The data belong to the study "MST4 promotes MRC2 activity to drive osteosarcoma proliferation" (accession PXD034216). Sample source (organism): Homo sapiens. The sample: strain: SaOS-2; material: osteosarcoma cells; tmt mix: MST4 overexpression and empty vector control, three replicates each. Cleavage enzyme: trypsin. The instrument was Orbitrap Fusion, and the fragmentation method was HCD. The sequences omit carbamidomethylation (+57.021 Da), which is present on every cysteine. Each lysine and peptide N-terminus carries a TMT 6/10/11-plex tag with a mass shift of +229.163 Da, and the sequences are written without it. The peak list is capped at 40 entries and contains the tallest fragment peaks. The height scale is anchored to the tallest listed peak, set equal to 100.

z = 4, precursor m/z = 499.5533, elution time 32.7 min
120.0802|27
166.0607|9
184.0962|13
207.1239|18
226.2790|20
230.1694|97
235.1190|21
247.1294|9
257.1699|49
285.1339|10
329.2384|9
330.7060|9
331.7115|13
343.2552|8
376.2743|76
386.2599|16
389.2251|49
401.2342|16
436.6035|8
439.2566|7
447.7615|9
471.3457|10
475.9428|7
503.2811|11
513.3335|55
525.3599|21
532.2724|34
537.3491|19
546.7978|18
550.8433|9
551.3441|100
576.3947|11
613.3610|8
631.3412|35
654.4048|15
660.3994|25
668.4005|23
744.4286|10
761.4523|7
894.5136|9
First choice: NGMVLKPHFHK (confidence 99%)
Molecular formula: C84[13C]12H154N21[15N]3O19S
Monoisotopic mass: 1994.1856 Da
Share of listed intensity explained: 69%
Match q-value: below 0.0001
Protein match: Large ribosomal subunit protein eL13 (RPL13, P26373)
Residues: 6-16
Taxon: Homo sapiens
Observed mass: 1994.184 Da
Residues whose order the peaks leave open: N1-G2, P7-H8
Annotated peaks:
551.3441,b6++
230.1694,cleaved tag
376.2743,y1
513.3335,y2
257.1699,y2++
631.3412,b4
532.2724,b3
120.0802,imm. F
660.3994,y3
668.4005,b8++
235.1190,PH internal
207.1239,PH-CO internal
401.2342,b2
744.4286,b5
285.1339,HF internal
471.3457,LK internal
330.7060,y3++
894.5136,y5
447.7615,y5++